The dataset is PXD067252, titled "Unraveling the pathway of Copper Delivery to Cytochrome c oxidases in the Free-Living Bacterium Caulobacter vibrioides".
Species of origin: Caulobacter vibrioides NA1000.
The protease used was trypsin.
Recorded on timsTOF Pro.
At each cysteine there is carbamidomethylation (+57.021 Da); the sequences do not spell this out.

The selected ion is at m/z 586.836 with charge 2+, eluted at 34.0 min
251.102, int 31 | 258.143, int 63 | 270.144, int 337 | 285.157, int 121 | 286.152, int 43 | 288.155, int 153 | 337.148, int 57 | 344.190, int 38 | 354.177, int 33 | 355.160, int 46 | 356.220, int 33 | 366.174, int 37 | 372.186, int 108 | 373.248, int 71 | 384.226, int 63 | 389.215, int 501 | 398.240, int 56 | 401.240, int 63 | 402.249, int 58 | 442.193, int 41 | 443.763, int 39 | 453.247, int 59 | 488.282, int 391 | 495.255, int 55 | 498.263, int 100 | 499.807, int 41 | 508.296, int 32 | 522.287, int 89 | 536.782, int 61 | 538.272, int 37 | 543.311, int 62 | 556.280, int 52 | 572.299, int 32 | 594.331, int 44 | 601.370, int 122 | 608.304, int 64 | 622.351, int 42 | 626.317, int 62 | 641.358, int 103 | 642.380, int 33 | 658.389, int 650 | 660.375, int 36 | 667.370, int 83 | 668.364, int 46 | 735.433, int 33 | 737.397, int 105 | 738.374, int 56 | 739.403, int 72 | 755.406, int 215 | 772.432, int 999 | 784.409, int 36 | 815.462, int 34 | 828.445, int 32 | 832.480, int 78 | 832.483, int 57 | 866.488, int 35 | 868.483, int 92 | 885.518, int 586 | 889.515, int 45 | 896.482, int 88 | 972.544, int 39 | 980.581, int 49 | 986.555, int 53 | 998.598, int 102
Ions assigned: 258.143 y2-17, 270.144 b3-18, 285.157 internal ING, 288.155 b3, 372.186 y3-17, 373.248 a4, 384.226 internal NGLV, 389.215 y3, 398.240 internal LING, 401.240 b4, 488.282 y4, 498.263 b5-17, 499.807 y9^2, 543.311 y10^2, 572.299 b6, 601.370 y5, 641.358 y6-17, 658.389 y6, 667.370 b7-18, 668.364 b7-17, 755.406 y7-17, 772.432 y7, 868.483 y8-17, 885.518 y8, 998.598 y9
Sequence: SSLINGLVNQK (99%)
Modifications: none | Monoisotopic mass: 1171.6561 Da | Intensity explained: 73% | Protein match: Probable GTP-binding protein EngB (engB, B8H1E7) | Position in protein: 68-78 | Precursor neutral mass: 1171.657 Da